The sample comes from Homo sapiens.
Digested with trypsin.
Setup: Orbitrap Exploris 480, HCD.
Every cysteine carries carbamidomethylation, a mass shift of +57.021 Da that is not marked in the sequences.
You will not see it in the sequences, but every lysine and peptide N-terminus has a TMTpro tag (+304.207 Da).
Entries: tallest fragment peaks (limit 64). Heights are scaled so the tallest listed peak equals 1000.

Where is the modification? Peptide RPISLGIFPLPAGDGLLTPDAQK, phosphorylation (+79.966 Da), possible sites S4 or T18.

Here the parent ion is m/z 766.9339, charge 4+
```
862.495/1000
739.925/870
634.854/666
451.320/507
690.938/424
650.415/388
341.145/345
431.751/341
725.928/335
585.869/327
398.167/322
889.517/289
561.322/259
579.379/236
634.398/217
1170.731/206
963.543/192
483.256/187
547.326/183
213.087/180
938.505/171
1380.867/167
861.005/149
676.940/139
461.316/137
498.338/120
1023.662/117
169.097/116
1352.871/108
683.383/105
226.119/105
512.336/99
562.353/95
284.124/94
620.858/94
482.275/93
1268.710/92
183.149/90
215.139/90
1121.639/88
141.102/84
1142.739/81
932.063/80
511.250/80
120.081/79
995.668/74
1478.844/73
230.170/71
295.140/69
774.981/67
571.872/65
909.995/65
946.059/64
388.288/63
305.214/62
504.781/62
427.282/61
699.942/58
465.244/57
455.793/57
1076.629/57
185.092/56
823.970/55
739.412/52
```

The site is S4: RPIS(ph)LGIFPLPAGDGLLTPDAQK. The assignment to S4 agrees with b7^2 at 561.322, b8^2 at 634.854 and b10^2 at 739.925, while the assignment to T18 does not.

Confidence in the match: almost certain, 99%
Ion assignments: 120.081 immonium F; 141.102 internal-PA-CO; 169.097 internal-PA; 185.092 internal-PD-CO; 213.087 internal-PD; 215.139 internal-LT; 226.119 internal-PAG; 284.124 internal-PDA; 305.214 tag ion; 341.145 internal-PAGD; 398.167 internal-PAGDG; 427.282 b5-H3PO4^2; 431.751 y5^2; 451.320 y1; 455.793 b6-H3PO4^2; 461.316 b1; 482.275 y6^2; 504.781 b6^2; 511.250 internal-PAGDGL; 512.336 b7-H3PO4^2; 561.322 b7^2; 562.353 y2-NH3; 579.379 y2; 585.869 b8-H3PO4^2; 634.398 b9-H3PO4^2; 634.854 b8^2; 650.415 y3; 683.383 b9^2; 690.938 b10-H3PO4^2; 739.925 b10^2; 774.981 b12-H3PO4^2; 823.970 b12^2; 861.005 b14-H3PO4^2; 862.495 y5; 889.517 b15-H3PO4^2; 909.995 b14^2; 938.505 b15^2; 946.059 b16-H3PO4^2; 963.543 y6; 1023.662 b7-H3PO4; 1076.629 y7; 1121.639 b7; 1170.731 b8-H3PO4; 1268.710 b8; 1380.867 b10-H3PO4; 1478.844 b10